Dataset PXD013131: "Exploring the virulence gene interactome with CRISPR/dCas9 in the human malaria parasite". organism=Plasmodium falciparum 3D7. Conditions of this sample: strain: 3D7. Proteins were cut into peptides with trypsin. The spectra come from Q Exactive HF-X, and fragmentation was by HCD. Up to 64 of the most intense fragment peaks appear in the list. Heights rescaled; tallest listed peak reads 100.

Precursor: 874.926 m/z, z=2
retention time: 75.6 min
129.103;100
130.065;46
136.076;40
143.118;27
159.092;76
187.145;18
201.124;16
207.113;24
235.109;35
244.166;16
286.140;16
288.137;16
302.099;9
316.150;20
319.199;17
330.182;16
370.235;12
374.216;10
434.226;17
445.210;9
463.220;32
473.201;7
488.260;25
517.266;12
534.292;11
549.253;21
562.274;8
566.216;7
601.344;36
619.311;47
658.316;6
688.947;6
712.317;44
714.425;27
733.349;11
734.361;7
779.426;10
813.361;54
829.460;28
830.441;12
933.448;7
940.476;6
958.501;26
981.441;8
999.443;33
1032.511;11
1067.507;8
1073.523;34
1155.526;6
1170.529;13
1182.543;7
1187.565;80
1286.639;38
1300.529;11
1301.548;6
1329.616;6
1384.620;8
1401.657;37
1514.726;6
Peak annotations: 374.216 -> y(3) +QAR | 488.260 -> y(4) +N | 601.344 -> y(5) +L | 714.425 -> y(6) +I | 829.460 -> y(7) +D | 958.501 -> y(8) +E | 1073.523 -> y(9) +D | 1187.565 -> y(10) +N | 1286.639 -> y(11) +V | 1401.657 -> y(12) +D | 1514.726 -> y(13) +L | 235.109 -> b(2) +FS | 463.220 -> b(4) +LD | 940.476 -> y(8)-H2O | 1170.529 -> y(10)-NH3 | 1384.620 -> y(12)-NH3 | 330.182 -> b(3)-H2O | 445.210 -> b(4)-H2O | 658.316 -> b(6)-H2O | 207.113 -> a(2) | 316.150 -> internal-SLD
Possible identities:
1. FSLDVNDEDILNQAR [high]
Theoretical neutral mass: 1747.8377 Da
Matched intensity: 40%
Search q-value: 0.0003
From protein: Uncharacterized protein (PF3D7_1466800, Q8IKG9)
Protein positions: 790-804
Protein's organism: Plasmodium falciparum
Measured neutral mass: 1747.837 Da